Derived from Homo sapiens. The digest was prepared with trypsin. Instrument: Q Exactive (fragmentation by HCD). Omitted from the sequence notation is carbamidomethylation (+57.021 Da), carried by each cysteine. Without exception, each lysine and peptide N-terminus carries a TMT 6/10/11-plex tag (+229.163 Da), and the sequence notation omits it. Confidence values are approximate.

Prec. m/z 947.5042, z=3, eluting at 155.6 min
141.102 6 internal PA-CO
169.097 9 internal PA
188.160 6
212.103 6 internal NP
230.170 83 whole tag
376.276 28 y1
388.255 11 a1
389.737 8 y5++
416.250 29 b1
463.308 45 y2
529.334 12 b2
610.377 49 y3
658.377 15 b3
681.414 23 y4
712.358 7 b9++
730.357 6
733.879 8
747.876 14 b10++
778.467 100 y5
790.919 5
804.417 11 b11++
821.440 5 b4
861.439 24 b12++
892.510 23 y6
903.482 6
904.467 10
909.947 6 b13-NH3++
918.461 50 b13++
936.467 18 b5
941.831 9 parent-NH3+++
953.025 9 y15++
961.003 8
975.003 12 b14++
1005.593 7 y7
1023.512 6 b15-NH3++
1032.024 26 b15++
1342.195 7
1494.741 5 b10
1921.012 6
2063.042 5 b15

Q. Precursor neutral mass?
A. 2839.491 Da, found by subtracting 1.00728 from the m/z and multiplying the difference by 3.

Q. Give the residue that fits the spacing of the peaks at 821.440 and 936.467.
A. The distance between the peaks is 115.027, which fits the residue mass of aspartate (D), 115.027.

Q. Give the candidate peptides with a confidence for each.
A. WIEYDRTETAINNLNPAFSK
Estimated probability: 99%

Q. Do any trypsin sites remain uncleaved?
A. The chain stayed uncut after R6, which makes 1.

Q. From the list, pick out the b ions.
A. b1, b2, b3, b4, b5, b9, b10, b11, b12, b13, b14 and b15.

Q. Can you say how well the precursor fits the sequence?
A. Compared with the calculated m/z (947.5043), the error amounts to -0.1 ppm.